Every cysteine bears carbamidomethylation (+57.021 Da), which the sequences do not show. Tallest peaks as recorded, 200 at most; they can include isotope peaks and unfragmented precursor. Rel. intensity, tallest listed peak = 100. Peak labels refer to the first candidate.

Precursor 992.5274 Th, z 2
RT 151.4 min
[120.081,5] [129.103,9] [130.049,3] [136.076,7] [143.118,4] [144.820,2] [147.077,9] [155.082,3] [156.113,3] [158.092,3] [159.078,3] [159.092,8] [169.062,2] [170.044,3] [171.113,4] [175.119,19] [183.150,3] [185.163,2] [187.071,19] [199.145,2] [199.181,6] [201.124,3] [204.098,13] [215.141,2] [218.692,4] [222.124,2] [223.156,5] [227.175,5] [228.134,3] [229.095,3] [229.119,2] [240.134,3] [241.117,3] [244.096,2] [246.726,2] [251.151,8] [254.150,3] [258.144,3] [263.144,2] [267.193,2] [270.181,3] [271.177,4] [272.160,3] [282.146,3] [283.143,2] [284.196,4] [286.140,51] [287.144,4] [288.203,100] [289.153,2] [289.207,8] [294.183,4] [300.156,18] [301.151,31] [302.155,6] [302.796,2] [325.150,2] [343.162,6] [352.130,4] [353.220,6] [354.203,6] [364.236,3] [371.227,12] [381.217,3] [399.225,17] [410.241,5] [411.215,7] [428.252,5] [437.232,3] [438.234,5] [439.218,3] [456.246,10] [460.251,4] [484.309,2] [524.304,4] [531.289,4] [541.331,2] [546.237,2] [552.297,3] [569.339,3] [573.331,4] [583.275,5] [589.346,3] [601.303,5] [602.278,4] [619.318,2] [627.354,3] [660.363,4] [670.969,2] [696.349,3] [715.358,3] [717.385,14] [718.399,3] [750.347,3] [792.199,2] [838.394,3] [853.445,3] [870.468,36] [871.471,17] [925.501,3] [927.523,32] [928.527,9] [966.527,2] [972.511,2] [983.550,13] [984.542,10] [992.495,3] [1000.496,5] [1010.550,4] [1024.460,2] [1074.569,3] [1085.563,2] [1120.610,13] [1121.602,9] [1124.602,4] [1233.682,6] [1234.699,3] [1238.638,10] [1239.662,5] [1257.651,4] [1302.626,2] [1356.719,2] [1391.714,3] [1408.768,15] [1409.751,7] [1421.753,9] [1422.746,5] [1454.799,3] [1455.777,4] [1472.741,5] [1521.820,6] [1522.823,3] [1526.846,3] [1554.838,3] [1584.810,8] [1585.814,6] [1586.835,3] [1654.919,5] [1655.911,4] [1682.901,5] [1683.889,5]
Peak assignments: 175.12 (y1+) | 288.20 (y2+) | 460.25 (y4+) | 573.33 (y5+) | 660.36 (y6+) | 717.39 (y7+) | 927.52 (y9+) | 1074.57 (y10+) | 1302.63 (y12+) | 1472.74 (y14+) | 286.14 (b3+) | 399.23 (b4+) | 569.34 (b6+) | 158.09 (y1-NH3+) | 271.18 (y2-NH3+) | 1124.60 (y11-CH4SO+) | 381.22 (b4-H2O+) | 258.14 (a3+) | 371.23 (a4+) | 541.33 (a6+) | 284.20 (int IIG) | 287.14 (b3+ isotope) | 289.21 (y2+ isotope) | 928.53 (y9+ isotope)
Candidate peptides: {"GDLIIGINNM[Oxidation]PIGSLGDLR": 0.98}
Modified residues: oxidation on M10
Elemental formula: C85H146N24O28S
Calculated monoisotopic mass: 1983.0459 Da
Mass error: -2.9 ppm
Bonds covered: 13 of 18
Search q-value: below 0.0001
Protein match: Protease (degQ, B4EXL6)
Protein's organism: Proteus mirabilis
Measured neutral mass: 1983.040 Da
Looks chimeric with: EGLVYGMLHLPIEQDIR/2 at m/z 992.02, with 187.07 (b2+) | 300.16 (b3+) | 531.29 (y4+) | 750.35 (b7+) | 870.47 (y7+) | 983.55 (y8+) | 1000.50 (b9+) | 1120.61 (y9+) | 1421.75 (y12+) | 1584.81 (y13+) | 1683.89 (y14+)

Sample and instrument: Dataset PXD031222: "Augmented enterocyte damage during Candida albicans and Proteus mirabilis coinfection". The study's record names Candida albicans and Proteus mirabilis HI4320. Experimental condition: strain: HI4320; medium: KBM cell culture medium; treatment: none (unconditioned medium); time: 5 h. Enzymatic digestion was performed using trypsin. Instrument used: Q Exactive HF.